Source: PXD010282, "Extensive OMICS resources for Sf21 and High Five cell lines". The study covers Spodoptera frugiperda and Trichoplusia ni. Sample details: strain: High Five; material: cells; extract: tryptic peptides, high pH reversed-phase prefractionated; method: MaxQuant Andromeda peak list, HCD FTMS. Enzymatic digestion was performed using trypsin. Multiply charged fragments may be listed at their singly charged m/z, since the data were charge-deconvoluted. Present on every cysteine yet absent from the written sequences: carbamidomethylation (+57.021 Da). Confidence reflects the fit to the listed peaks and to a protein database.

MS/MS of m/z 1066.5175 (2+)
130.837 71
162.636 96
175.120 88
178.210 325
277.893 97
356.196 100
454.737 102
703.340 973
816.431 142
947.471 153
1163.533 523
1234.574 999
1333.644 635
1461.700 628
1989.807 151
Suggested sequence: DVTGANIQVASEMLPNSTER (confidence 90%)
Modifications: none; Formula: C87H146N26O34S; Theoretical neutral mass: 2131.0215 Da; Bonds covered: 8 of 19; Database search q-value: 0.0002; Neutral mass: 2131.020 Da; Order not shown by the fragments: D1-I7, S11-E12, P15-E19
Assigned peaks:
130.837 71 ?
162.636 96 ?
175.120 88 y1
178.210 325 ?
277.893 97 ?
356.196 100 int NIQ
454.737 102 ?
703.340 973 y6
816.431 142 y7
947.471 153 y8
1163.533 523 y10
1234.574 999 y11
1333.644 635 y12
1461.700 628 y13
1989.807 151 ?